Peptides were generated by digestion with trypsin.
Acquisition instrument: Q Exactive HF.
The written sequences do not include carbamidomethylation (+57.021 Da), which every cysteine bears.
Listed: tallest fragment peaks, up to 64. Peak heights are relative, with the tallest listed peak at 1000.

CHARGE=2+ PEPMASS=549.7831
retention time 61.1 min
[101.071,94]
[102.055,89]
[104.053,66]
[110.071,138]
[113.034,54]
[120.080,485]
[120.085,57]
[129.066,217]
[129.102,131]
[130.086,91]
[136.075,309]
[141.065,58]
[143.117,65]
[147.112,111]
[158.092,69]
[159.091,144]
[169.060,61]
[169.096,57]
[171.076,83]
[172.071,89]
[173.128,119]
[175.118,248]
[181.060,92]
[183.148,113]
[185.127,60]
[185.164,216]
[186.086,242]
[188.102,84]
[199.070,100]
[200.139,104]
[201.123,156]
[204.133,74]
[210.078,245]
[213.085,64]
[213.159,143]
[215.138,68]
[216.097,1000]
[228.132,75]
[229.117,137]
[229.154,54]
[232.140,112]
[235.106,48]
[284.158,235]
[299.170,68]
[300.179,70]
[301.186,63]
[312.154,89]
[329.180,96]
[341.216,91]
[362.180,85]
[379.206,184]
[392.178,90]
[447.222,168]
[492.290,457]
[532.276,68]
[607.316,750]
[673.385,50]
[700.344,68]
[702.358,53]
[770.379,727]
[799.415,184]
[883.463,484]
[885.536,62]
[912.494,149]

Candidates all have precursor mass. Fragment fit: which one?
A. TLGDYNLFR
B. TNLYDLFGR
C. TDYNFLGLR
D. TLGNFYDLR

Option B, TNLYDLFGR. Matches (b and y ions) = 2 for A, 9 for B, 1 for C and 2 for D.

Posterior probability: 0.99
Explained peaks:
m/z 120.080: imm. F
m/z 136.075: imm. Y
m/z 158.092: y1-NH3
m/z 175.118: y1
m/z 188.102: a2
m/z 199.070: b2-NH3
m/z 200.139: internal NL-CO
m/z 201.123: internal DL-CO
m/z 216.097: b2
m/z 228.132: internal NL
m/z 229.117: internal DL
m/z 232.140: y2
m/z 301.186: a3
m/z 312.154: b3-NH3
m/z 329.180: b3
m/z 362.180: y3-NH3
m/z 379.206: y3
m/z 392.178: internal LYD
m/z 492.290: y4
m/z 607.316: y5
m/z 770.379: y6
m/z 883.463: y7